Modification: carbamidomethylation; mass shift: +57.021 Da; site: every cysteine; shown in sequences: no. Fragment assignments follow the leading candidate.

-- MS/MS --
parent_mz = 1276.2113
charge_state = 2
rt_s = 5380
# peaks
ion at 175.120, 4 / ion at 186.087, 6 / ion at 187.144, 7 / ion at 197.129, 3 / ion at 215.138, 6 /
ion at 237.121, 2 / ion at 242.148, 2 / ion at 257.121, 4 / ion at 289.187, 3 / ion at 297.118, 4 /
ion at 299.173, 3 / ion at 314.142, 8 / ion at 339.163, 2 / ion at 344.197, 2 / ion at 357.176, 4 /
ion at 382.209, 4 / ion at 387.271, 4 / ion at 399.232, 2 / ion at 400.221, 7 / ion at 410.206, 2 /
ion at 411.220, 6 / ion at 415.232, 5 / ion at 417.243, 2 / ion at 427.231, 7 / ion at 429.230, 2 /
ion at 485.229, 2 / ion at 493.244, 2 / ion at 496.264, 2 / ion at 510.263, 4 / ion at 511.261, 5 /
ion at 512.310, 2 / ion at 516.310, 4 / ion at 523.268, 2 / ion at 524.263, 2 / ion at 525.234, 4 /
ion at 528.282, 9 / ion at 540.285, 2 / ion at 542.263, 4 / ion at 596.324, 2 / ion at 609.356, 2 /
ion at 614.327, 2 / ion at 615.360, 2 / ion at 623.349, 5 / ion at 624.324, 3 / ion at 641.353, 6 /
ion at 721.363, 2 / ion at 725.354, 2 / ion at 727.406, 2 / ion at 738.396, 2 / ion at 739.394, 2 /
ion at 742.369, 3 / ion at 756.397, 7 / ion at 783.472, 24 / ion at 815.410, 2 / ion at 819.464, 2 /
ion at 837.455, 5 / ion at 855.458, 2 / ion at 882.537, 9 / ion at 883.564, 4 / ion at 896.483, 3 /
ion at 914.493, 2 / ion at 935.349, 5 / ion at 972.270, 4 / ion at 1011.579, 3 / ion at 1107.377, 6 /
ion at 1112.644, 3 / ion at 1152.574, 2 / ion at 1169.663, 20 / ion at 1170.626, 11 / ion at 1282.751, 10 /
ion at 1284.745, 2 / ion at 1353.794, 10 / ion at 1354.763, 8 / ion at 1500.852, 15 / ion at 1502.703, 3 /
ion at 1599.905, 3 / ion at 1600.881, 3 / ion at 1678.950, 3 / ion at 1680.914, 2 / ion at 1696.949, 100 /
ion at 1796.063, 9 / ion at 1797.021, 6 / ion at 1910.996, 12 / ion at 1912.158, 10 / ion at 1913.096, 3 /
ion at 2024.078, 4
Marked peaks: y1 +R 175.120 | y3 +IV 387.271 | y4 +E 516.310 | y7 +PAV 783.472 | y8 +V 882.537 | y9 +E 1011.579 | y10 +T 1112.644 | y11 +G 1169.663 | y12 +L 1282.751 | y13 +A 1353.794 | y14 +F 1500.852 | y15 +V 1599.905 | y16 +P 1696.949 | y17 +V 1796.063 | b2 +TL 215.138 | b4 +GQ 400.221 | b5 +Q 528.282 | b6 +I 641.353 | b7 +D 756.397 | b8 +V 855.458 | y16-H2O 1678.950 | b2-H2O 197.129 | b4-H2O 382.209 | b5-H2O 510.263 | b5-NH3 511.261 | b6-H2O 623.349 | b6-NH3 624.324 | b8-H2O 837.455 | a2 187.144 | GQ internal 186.087 | QI internal 242.148 | LGQ internal 299.173 | PVF internal 344.197 | QID internal 357.176 | PVFA internal 415.232 | LGQQ internal 427.231
Rank 1: TLGQQIDVPVFALGTEVPAVEIVR
Confidence: almost certain, 99%
Calculated mass: 2550.4057 Da | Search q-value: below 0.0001 | Neutral mass: 2550.408 Da | Stretches of unproven order: T1-L2, G3-Q4, P18-V20, I22-V23

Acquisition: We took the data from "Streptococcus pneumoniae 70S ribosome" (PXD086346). The sample was taken from Streptococcus pneumoniae TIGR4. The sample: strain: TIGR4; material: purified 70S ribosome; extract: in-gel trypsin digest, three gel slices. For digestion, trypsin was used. Instrument used: Q Exactive HF.